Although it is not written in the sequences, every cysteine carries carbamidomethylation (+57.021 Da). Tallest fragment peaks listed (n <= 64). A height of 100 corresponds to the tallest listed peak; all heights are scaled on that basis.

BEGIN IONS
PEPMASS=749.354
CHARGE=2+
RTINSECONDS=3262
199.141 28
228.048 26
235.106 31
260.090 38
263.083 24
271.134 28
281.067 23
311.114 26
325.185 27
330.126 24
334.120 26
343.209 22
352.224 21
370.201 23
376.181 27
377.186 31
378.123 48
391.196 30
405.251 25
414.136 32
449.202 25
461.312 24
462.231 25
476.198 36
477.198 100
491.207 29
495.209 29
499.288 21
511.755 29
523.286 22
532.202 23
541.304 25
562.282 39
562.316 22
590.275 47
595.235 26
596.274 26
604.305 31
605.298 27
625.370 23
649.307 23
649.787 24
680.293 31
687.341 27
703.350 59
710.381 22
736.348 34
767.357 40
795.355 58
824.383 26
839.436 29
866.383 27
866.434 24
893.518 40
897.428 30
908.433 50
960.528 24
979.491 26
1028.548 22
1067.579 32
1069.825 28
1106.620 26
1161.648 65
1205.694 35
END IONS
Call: VDDFILYGVAAADE
ID confidence: 0.99
Elemental formula: C68H100N14O24
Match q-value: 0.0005
Protein match: 3-oxoacyl-[acyl-carrier-protein] synthase 2 (CCNA_01750, A0A0H3CA77)
Taxon: Caulobacter vibrioides
Termini: one end was not made by the enzyme
Order taken from the database: V1-D3, G8-V9, D13-E14
Labelled peaks:
477.198 b4
795.355 y8
908.433 y9
590.275 b5
562.282 a5
476.198 y5
334.120 y3
449.202 a4
330.126 b3
263.083 y2
866.434 b7

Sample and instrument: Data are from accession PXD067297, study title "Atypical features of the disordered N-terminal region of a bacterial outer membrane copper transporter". Derived from Caulobacter vibrioides NA1000. Proteolysis was carried out with trypsin. Run on timsTOF Pro.